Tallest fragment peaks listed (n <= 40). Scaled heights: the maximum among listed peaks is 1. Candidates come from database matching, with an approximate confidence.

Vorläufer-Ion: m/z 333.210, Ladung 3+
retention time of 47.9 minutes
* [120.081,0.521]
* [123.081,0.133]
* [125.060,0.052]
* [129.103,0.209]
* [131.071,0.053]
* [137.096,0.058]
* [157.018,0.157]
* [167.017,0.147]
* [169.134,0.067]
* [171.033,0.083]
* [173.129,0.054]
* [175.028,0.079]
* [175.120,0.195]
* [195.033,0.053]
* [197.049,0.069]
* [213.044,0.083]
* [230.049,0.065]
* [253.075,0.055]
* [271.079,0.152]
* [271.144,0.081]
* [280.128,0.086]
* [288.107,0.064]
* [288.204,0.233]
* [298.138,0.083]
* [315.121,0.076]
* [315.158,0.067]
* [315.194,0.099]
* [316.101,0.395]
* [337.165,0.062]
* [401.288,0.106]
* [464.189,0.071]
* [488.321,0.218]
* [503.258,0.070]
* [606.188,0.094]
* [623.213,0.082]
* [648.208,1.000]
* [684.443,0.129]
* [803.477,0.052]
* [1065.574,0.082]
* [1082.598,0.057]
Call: NAKPVSILR
How sure: near certain
Chemical formula: C44H80N14O12; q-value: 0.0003; From protein: Serine/threonine-protein kinase 3 (STK3, Q13188); Organism: Homo sapiens; Neutral mass: 996.608 Da
Matched peaks: 175.120 -> y1, 288.204 -> y2, 401.288 -> y3, 488.321 -> y4, 684.443 -> y6

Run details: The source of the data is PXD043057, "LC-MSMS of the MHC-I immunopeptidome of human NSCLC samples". Sample organism: Homo sapiens. Recorded for this sample: material: lung tumor tissue; clinical group: non-small cell lung carcinoma; extract: MHC class I immunoprecipitation (W6/32), eluted peptides. Digestion protocol: none (no protease). These spectra were measured on orbitrap.